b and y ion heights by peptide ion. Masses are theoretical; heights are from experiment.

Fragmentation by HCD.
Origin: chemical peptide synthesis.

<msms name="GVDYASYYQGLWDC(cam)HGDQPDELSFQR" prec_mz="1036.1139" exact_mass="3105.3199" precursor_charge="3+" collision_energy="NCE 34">
<mz_array>157.097 175.119 272.124 303.178 435.187 450.246 506.225 537.278 650.362 714.829 779.405 794.844 852.358 945.397 991.484 1030.450 1119.543 1176.011 1234.570 1257.543 1291.591 1301.059 1336.577 1428.650 1588.681 1703.708</mz_array>
<intensity_array>36 60 90 18 13 11 14 41 37 12 43 15 13 33 100 33 79 22 20 20 85 28 20 28 27 19</intensity_array>
<label>"b2" "y1" "b3" "y2" "b4" "y3" "b5" "y4" "y5" "y12 2+" "y6" "y13 2+" "y14 2+" "y15 2+" "y8" "y17 2+" "y9" "y19 2+" "y10" "y20 2+" "y11" "y21 2+" "y22 2+" "y12" "y13" "y14"</label>
</msms>

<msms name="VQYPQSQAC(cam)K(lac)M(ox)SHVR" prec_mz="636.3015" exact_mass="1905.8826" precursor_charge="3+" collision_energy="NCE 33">
<mz_array>175.119 206.127 228.134 249.643 274.187 391.198 411.246 498.278 631.795 645.314 845.430 1062.467 1262.583</mz_array>
<intensity_array>18 1 100 1 10 11 8 15 1 10 10 16 4</intensity_array>
<label>"y1" "y3 2+" "b2" "y4 2+" "y2" "b3" "y3" "y4" "b10 2+" "y5" "y6" "b9" "b10"</label>
</msms>

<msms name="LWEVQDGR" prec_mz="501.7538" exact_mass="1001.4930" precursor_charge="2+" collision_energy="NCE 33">
<mz_array>175.119 232.140 238.117 300.171 347.167 429.213 445.212 475.226 574.294 703.337 889.416</mz_array>
<intensity_array>8 34 1 22 5 5 1 16 39 100 24</intensity_array>
<label>"y1" "y2" "y4 2+" "b2" "y3" "b3" "y7 2+" "y4" "y5" "y6" "y7"</label>
</msms>

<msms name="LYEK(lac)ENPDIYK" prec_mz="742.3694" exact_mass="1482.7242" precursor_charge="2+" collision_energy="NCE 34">
<mz_array>147.113 277.155 310.176 406.197 423.260 538.287 539.774 635.340 749.383 878.425 1078.542 1207.584</mz_array>
<intensity_array>74 39 57 9 18 91 8 100 53 67 51 67</intensity_array>
<label>"y1" "b2" "y2" "b3" "y3" "y4" "y8 2+" "y5" "y6" "y7" "y8" "y9"</label>
</msms>

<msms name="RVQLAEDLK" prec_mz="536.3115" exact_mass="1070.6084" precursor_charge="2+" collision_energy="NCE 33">
<mz_array>147.113 249.163 256.177 260.197 284.682 375.224 384.235 497.319 504.266 568.357 575.304 688.388 697.399 812.426 915.515 925.510</mz_array>
<intensity_array>29 1 1 35 1 3 3 5 1 7 1 1 9 100 1 14</intensity_array>
<label>"y1" "b4 2+" "b2" "y2" "b5 2+" "y3" "b3" "b4" "y4" "b5" "y5" "y6" "b6" "b7" "y8" "b8"</label>
</msms>

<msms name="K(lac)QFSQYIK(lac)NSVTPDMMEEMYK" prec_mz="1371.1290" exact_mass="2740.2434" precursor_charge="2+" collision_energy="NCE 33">
<mz_array>147.113 310.176 329.182 441.217 476.250 563.282 570.259 691.341 699.302 830.342 854.404 961.383 967.488 1076.410 1173.463 1274.510 1373.579 1460.611 1574.654 1774.770 1887.854</mz_array>
<intensity_array>9 18 74 15 37 11 20 9 17 14 16 29 10 8 100 45 19 16 22 14 6</intensity_array>
<label>"y1" "y2" "b2" "y3" "b3" "b4" "y4" "b5" "y5" "y6" "b6" "y7" "b7" "y8" "y9" "y10" "y11" "y12" "y13" "y14" "y15"</label>
</msms>

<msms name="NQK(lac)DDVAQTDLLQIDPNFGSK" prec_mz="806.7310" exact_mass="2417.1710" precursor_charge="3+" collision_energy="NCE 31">
<mz_array>147.113 234.145 243.109 291.166 386.677 422.196 438.235 443.225 486.225 503.254 536.749 552.278 558.252 594.262 649.330 673.279 764.357 772.347 843.384 873.457 877.441 971.443 988.484 1005.500 1088.542 1118.584 1187.517 1231.668 1300.602 1413.686 1541.744</mz_array>
<intensity_array>65 13 25 38 4 45 24 16 20 2 5 10 8 6 100 26 56 58 21 2 34 16 15 40 7 23 16 1 4 3 5</intensity_array>
<label>"y1" "y2" "b2" "y3" "b6 2+" "b7 2+" "y4" "b3" "b8 2+" "y9 2+" "b9 2+" "y5" "b4" "b10 2+" "y6" "b5" "y7" "b6" "b7" "y16 2+" "y8" "b8" "y18 2+" "y9" "y19 2+" "y10" "b10" "y11" "b11" "b12" "b13"</label>
</msms>

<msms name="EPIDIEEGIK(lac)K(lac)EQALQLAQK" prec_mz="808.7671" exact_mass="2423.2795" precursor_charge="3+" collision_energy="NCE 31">
<mz_array>138.089 147.113 227.103 230.150 275.171 294.179 340.187 346.208 386.240 450.269 455.214 459.293 568.298 587.351 697.340 700.435 714.906 763.385 771.472 826.383 862.933 883.404 899.531 929.002 996.488 1028.573 1075.565 1099.599 1196.604 1228.690 1396.721 1428.806</mz_array>
<intensity_array>4 100 3 4 15 9 19 40 10 6 32 46 12 37 20 63 9 4 61 28 31 36 39 4 30 46 2 1 25 24 4 5</intensity_array>
<label>"y2 2+" "y1" "b2" "y4 2+" "y2" "y5 2+" "b3" "y3" "y7 2+" "y8 2+" "b4" "y4" "b5" "y5" "b6" "y6" "y11 2+" "b12 2+" "y7" "b7" "b14 2+" "b8" "y8" "y15 2+" "b9" "y9" "b18 2+" "y18 2+" "b10" "y10" "b11" "y11"</label>
</msms>

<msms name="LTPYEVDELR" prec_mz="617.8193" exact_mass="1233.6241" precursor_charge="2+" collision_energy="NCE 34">
<mz_array>175.119 215.139 288.203 316.174 417.246 510.753 532.273 561.277 631.341 760.384 923.447 1020.500 1121.547</mz_array>
<intensity_array>17 20 22 1 20 47 21 3 44 100 95 97 2</intensity_array>
<label>"y1" "b2" "y2" "y5 2+" "y3" "y8 2+" "y4" "y9 2+" "y5" "y6" "y7" "y8" "y9"</label>
</msms>

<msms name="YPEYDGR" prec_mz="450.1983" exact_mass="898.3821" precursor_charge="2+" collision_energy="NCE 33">
<mz_array>175.119 232.140 261.123 347.167 368.667 390.166 510.231 639.273 668.256 736.326</mz_array>
<intensity_array>11 80 6 15 72 6 71 100 1 60</intensity_array>
<label>"y1" "y2" "b2" "y3" "y6 2+" "b3" "y4" "y5" "b5" "y6"</label>
</msms>

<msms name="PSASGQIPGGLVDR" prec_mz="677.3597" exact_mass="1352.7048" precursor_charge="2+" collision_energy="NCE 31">
<mz_array>175.119 185.092 256.129 343.161 400.183 413.743 502.298 528.241 559.320 616.341 641.325 713.394 738.378 826.478 954.537 1011.558 1098.590 1169.627 1256.659</mz_array>
<intensity_array>100 21 14 11 1 2 1 16 1 5 11 69 2 4 7 10 3 14 12</intensity_array>
<label>"y1" "b2" "b3" "b4" "b5" "y8 2+" "y4" "b6" "y5" "y6" "b7" "y7" "b8" "y8" "y9" "y10" "y11" "y12" "y13"</label>
</msms>